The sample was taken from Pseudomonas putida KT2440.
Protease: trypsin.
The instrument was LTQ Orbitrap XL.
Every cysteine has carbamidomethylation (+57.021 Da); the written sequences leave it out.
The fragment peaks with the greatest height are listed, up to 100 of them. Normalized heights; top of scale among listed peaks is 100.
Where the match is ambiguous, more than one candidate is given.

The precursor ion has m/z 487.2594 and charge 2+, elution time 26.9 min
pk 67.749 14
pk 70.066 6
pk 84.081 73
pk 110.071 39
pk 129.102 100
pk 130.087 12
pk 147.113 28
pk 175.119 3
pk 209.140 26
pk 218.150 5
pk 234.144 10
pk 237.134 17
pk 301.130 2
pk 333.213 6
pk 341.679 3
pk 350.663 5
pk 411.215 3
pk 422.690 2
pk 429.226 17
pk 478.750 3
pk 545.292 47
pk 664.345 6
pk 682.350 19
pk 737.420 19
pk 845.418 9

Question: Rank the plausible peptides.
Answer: KYHPDVSK
Match confidence: 99%
Lower-ranked matches: none found

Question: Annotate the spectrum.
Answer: y1+ +K at 147.113, y2+ +S at 234.144, y3+ +V at 333.213, y5+ +PD at 545.292, y6+ +H at 682.350, y6++ at 341.679, y7+ +Y at 845.418, b3+ +KYH at 429.226, y1-H2O+ at 129.102, y1-NH3+ at 130.087, y6-H2O+ at 664.345, b3-H2O+ at 411.215, internal-YH at 301.130, immonium P at 70.066, immonium K-NH3 at 84.081, immonium H at 110.071

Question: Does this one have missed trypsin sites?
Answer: Cleavage did not occur after K1; the total is 1.

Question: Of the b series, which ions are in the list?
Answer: b3.